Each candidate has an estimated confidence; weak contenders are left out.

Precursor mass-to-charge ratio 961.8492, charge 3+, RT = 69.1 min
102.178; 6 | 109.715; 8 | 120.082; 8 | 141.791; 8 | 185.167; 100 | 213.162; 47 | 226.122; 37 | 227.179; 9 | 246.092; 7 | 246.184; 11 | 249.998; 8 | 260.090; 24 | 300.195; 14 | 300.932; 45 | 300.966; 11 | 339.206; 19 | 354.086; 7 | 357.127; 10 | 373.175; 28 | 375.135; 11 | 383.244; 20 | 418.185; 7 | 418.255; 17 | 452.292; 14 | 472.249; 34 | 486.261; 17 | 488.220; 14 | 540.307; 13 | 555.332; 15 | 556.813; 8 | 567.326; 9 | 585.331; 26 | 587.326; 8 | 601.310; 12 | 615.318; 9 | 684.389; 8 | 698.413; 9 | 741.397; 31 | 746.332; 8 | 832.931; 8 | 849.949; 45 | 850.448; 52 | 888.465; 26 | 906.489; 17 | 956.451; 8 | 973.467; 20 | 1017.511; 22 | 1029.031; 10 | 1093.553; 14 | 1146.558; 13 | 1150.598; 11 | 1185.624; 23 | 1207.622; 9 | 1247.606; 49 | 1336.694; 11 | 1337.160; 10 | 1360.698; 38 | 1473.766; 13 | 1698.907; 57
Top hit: VISGDILEMNLPQIITEEFGETAHVK (confidence 0.99)
Modifications: none | Chemical formula: C128H207N31O42S | Calculated monoisotopic mass: 2882.4736 Da | Precursor mass error: +18.1 ppm | Cleavages seen: 18 of 25 | Source protein: Ribosomal RNA small subunit methyltransferase A (rsmA, A0ABP2B8C0) | Protein positions: 100-125 | Measured neutral mass: 2882.526 Da | Order taken from the database: V1-I2, G4-D5, M9-N10, P12-Q13, G20-E21, T22-A23, V25-K26
What each peak is: 120.08 -> immonium F | 185.17 -> a2 | 213.16 -> b2 | 226.12 -> int. PQ | 227.18 -> int. IL | 246.09 -> int. MN | 246.18 -> y2 | 260.09 -> int. SGD | 300.20 -> b3 | 339.21 -> b4-H2O | 357.13 -> int. EMN-H2O | 373.18 -> int. ISGD | 375.14 -> int. EMN | 383.24 -> y3 | 452.29 -> int. LPQI | 472.25 -> b5 | 488.22 -> int. LEMN | 555.33 -> y5 | 567.33 -> b6-H2O | 585.33 -> b6 | 698.41 -> b7 | 741.40 -> y7 | 849.95 -> y15^2 | 850.45 -> y15^2+i | 888.47 -> y8 | 906.49 -> y16^2 | 1017.51 -> y9 | 1029.03 -> y18^2 | 1093.55 -> y19^2 | 1146.56 -> y10 | 1185.62 -> b11 | 1247.61 -> y11 | 1360.70 -> y12 | 1473.77 -> y13 | 1698.91 -> y15

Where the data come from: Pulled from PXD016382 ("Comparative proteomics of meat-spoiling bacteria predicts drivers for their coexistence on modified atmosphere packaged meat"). Recorded for this sample: material: bacterial cells; medium: meat simulation medium; time: exponential growth phase. Cleavage enzyme: trypsin. Recorded with HCD fragmentation (instrument: Q Exactive HF-X).